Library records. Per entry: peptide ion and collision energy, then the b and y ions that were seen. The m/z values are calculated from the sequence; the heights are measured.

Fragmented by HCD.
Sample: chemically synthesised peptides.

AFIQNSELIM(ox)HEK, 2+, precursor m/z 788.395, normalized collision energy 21
147.113 4 y1
219.113 32 b2
276.155 10 y2
332.197 21 b3
413.214 17 y3
460.255 11 b4
558.771 2 y9^2
560.250 33 y4
574.298 10 b5
622.801 54 y10^2
661.330 6 b6
673.334 19 y5
679.343 100 y11^2
715.343 5 b12^2
752.877 14 y12^2
786.418 21 y6
790.373 6 b7
903.457 9 b8
915.460 18 y7
1002.492 29 y8
1016.541 9 b9
1116.535 44 y9
1163.577 7 b10
1244.594 27 y10
1300.635 8 b11
1357.678 7 y11
1429.678 6 b12

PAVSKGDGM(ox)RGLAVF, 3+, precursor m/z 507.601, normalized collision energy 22
166.086 54 y1
169.097 8 b2
265.155 8 y2
268.166 2 b3
328.174 2 b7^2
593.306 6 b12^2
627.319 4 y12^2
628.824 43 b13^2
676.853 19 y13^2
678.359 100 b14^2
712.362 13 b8

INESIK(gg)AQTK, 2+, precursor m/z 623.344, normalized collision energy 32
147.113 14 y1
228.134 58 b2
248.160 24 y2
345.201 2 y5^2
357.177 21 b3
376.219 19 y3
401.743 5 y6^2
444.209 9 b4
445.259 4 y7^2
447.256 67 y4
509.780 10 y8^2
557.293 3 b5
566.801 23 y9^2
689.394 82 y5
799.431 4 b6
802.478 43 y6
889.510 100 y7
1018.553 93 y8
1132.596 48 y9

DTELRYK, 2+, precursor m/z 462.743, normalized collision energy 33
147.113 15 y1
217.082 22 b2
290.184 4 y4^2
310.176 8 y2
346.124 3 b3
354.706 8 y5^2
405.229 32 y6^2
466.277 26 y3
579.361 89 y4
615.310 12 b5
708.404 100 y5
778.373 4 b6
809.452 8 y6

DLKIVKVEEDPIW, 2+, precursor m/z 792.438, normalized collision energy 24
205.097 15 y1
229.118 3 b2
318.181 5 y2
357.213 8 b3
415.234 36 y3
470.297 17 b4
527.811 5 b9^2
530.261 6 y4
569.366 23 b5
585.324 13 b10^2
633.851 38 b11^2
659.304 2 y5
678.382 12 y11^2
690.393 100 b12^2
697.461 5 b6
734.924 12 y12^2
788.346 5 y6
796.529 11 b7
887.415 3 y7
925.572 5 b8
1015.509 8 y8
1054.614 6 b9
1114.578 9 y9
1169.641 20 b10
1227.662 6 y10
1266.694 1 b11
1379.778 1 b12

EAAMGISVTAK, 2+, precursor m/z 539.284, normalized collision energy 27
147.113 3 y1
201.087 15 b2
218.150 3 y2
272.124 18 b3
319.198 9 y3
403.165 1 b4
403.726 10 y8^2
418.266 4 y4
439.244 2 y9^2
505.298 39 y5
618.382 14 y6
675.404 100 y7
806.444 27 y8
877.481 25 y9
948.518 2 y10

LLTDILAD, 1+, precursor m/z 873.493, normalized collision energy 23
227.175 6 b2
431.250 5 y4
443.250 62 b4
546.277 5 y5
556.334 100 b5
647.325 7 y6
669.418 63 b6
740.455 52 b7

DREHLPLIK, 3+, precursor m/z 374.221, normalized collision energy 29
147.113 17 y1
235.670 18 y4^2
260.197 26 y2
269.622 26 b4^2
272.135 3 b2
326.164 13 b5^2
373.281 9 y3
374.690 17 b6^2
401.178 9 b3
431.233 7 b7^2
470.334 37 y4
538.237 100 b4
583.418 2 y5
651.321 25 b5
861.458 5 b7

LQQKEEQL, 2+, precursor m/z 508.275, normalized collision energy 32
132.102 44 y1
242.150 100 b2
260.160 13 y2
378.698 10 b6^2
442.727 22 b7^2
646.341 20 y5
756.389 57 b6
774.399 61 y6
884.447 16 b7
902.458 12 y7

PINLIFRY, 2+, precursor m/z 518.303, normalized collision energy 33
182.081 39 y1
211.144 15 b2
325.187 18 b3
338.182 3 y2
438.271 5 b4
485.251 12 y3
598.335 18 y4
711.419 17 y5
825.462 100 y6
854.525 20 b7
938.546 28 y7

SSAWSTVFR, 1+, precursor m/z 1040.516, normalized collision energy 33
175.071 2 b2
175.119 100 y1
246.108 15 b3
322.187 23 y2
421.256 16 y3
432.188 53 b4
519.220 17 b5
522.303 17 y4
609.336 14 y5
620.267 17 b6
719.336 10 b7
795.415 11 y6
866.452 10 y7
953.484 5 y8

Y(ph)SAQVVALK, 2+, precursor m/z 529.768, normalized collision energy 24
147.113 43 y1
260.197 28 y2
331.069 35 b2
331.234 81 y3
364.737 8 y7^2
402.106 11 b3
408.253 4 y8^2
430.302 69 y4
529.371 76 y5
530.165 26 b4
629.233 33 b5
657.429 62 y6
728.302 23 b6
728.466 100 y7
799.339 12 b7
815.499 34 y8
912.423 15 b8

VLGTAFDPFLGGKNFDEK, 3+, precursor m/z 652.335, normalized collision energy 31
147.113 8 y1
213.160 43 b2
270.181 8 b3
276.155 18 y2
391.182 3 y3
442.266 3 b5
504.261 3 y9^2
538.251 3 y4
626.322 73 y11^2
683.836 18 y12^2
709.377 2 b14^2
757.370 25 y13^2
792.888 19 y14^2
837.410 7 y7
843.412 15 y15^2
871.923 100 y16^2
894.432 33 y8
928.465 15 y17^2
1007.516 14 y9
1154.584 4 y10
1251.637 37 y11
1366.664 7 y12